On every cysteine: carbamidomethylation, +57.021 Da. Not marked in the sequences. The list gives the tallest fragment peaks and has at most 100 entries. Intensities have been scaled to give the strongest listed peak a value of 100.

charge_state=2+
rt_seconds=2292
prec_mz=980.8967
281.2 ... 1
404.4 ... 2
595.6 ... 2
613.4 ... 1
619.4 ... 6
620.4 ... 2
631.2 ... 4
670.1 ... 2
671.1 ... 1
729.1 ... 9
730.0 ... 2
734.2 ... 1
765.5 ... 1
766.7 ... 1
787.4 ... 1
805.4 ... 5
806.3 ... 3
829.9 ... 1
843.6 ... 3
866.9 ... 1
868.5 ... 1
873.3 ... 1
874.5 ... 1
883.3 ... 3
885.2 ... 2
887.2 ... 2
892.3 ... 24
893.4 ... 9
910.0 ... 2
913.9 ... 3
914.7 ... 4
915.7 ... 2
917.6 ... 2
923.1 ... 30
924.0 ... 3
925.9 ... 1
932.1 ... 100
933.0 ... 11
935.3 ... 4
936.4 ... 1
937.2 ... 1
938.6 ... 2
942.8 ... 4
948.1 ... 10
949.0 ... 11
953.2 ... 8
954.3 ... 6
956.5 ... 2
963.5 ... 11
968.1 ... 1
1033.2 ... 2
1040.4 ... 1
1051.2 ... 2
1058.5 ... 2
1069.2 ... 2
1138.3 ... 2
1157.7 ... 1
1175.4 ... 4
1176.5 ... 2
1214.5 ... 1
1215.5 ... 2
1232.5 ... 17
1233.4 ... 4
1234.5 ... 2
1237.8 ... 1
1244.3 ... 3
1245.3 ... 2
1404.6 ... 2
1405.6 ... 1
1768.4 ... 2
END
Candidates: {"MGSGGS(ph)GDGPSVSWSQQTR": "more likely than not", "MGS(ph)GGSGDGPSVSWSQQTR": "less likely"}
The site of the modification is ambiguous.
Peak identities (top candidate):
404.4 y3
619.4 y5
620.4 y5 13C
631.2 b8-H3PO4
729.1 b8
730.0 b8 13C
805.4 y6
806.3 y6 13C
883.3 b10
887.2 y17^2
892.3 y7
893.4 y7 13C
932.1 p-H3PO4^2
953.2 b11-NH3
954.3 b11-NH3 13C
1051.2 b12-H2O
1175.4 y10
1176.5 y10 13C
1215.5 y11-NH3
1232.5 y11
1233.4 y11 13C
1244.3 b14-H3PO4
1245.3 b14-H3PO4 13C

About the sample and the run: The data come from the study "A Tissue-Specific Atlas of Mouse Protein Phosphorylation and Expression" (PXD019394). The origin of the sample is Mus musculus. Proteolysis: trypsin. Instrument and fragmentation method: LTQ Orbitrap, CID. Expect fragment mass errors of up to 0.5 m/z.